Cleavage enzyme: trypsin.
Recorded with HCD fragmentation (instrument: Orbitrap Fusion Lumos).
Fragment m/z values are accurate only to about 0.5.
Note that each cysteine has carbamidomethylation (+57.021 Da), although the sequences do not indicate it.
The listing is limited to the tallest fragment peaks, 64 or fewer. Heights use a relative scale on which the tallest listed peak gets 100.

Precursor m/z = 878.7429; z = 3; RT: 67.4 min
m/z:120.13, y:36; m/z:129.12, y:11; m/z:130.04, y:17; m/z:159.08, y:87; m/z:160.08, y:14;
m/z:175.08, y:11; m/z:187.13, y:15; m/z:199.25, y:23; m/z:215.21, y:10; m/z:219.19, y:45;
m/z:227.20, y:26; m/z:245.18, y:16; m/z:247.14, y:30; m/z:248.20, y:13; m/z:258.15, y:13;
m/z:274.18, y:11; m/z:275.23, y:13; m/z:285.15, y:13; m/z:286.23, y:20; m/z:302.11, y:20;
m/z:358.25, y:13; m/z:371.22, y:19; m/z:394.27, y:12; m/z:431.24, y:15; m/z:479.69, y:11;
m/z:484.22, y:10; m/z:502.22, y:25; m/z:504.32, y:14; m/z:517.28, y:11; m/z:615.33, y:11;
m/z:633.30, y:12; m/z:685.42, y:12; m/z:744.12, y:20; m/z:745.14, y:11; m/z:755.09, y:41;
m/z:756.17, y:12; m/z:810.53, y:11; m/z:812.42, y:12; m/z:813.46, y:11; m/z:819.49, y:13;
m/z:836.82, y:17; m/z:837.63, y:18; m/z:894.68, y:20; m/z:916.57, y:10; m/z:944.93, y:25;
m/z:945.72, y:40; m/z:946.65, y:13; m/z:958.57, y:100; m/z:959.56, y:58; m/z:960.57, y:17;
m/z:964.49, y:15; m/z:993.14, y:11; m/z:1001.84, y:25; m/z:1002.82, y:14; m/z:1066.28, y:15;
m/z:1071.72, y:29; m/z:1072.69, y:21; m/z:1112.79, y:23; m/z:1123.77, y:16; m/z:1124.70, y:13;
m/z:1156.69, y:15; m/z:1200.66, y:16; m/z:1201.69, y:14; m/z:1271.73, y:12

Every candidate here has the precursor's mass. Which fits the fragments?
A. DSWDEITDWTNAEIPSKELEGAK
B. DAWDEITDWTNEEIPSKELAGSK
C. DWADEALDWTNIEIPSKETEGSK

A (DSWDEITDWTNAEIPSKELEGAK).

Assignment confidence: near certain
Ions assigned: y1-H2O 129.12, y1-NH3 130.04, immonium W 159.08, a2 175.08, y3-NH3 258.15, y3 275.23, b3-H2O 371.22, y8^2+ 431.24, b4 504.32, y5 517.28, b5 633.30, y14^2+ 744.12, y15^2+ 836.82, y16^2+ 894.68, y17^2+ 944.93, y9 958.57, y9 iso1 959.56, y18^2+ 1001.84, y19^2+ 1066.28, y10 1071.72, y10 iso1 1072.69, y20^2+ 1123.77, y11 1200.66, y11 iso1 1201.69, y12 1271.73